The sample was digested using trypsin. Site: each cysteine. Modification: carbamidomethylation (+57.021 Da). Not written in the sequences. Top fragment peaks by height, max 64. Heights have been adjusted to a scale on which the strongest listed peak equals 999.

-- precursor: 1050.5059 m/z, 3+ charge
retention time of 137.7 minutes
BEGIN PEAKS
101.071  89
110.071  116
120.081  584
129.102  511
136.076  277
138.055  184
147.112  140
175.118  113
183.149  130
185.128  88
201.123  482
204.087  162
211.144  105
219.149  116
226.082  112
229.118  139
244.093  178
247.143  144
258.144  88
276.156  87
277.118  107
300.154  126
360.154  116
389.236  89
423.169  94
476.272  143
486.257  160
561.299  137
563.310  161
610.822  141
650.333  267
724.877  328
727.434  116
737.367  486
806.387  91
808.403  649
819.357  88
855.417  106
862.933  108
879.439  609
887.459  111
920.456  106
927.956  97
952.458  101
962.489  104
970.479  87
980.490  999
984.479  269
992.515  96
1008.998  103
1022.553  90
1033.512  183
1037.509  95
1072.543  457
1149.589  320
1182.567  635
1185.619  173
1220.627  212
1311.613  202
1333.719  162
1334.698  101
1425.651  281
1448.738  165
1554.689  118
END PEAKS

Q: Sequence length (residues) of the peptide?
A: Length: 28 residues.

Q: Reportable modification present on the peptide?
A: No, there is none to report.

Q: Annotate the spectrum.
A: 147.112 = y(1), 276.156 = y(2), 389.236 = y(3), 476.272 = y(4), 563.310 = y(5), 650.333 = y(6), 737.367 = y(7), 808.403 = y(8), 879.439 = y(9), 980.490 = y(10), 1182.567 = y(12), 1311.613 = y(13), 1425.651 = y(14), 1554.689 = y(15), 229.118 = b(2), 486.257 = b(4), 727.434 = b(6), 887.459 = b(7), 1149.589 = b(9), 1220.627 = b(10), 610.822 = b(10)²⁺, 1333.719 = b(11), 1448.738 = b(12), 724.877 = b(12)²⁺, 862.933 = b(14)²⁺, 984.479 = b(16)²⁺, 129.102 = y(1)-H2O, 258.144 = y(2)-H2O, 962.489 = y(10)-H2O, 1033.512 = b(8)-NH3, 201.123 = a(2), 185.128 = int AL, 226.082 = int EN-H2O, 244.093 = int EN, 277.118 = int FE, 300.154 = int ALD, 423.169 = int CYV, 120.081 = imm. F, 136.076 = imm. Y

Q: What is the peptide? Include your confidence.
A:
#1 DIKEKLCYVALDFENEMATAASSSSLEK: 0.99

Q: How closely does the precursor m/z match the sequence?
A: Calculated m/z 1050.5054 implies an error of +0.5 ppm.

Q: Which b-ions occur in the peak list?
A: b2, b4, b6, b7, b9, b10, b11, b12, b14 and b16.

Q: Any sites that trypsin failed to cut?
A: Yes: after K3 and K5 (2 in all).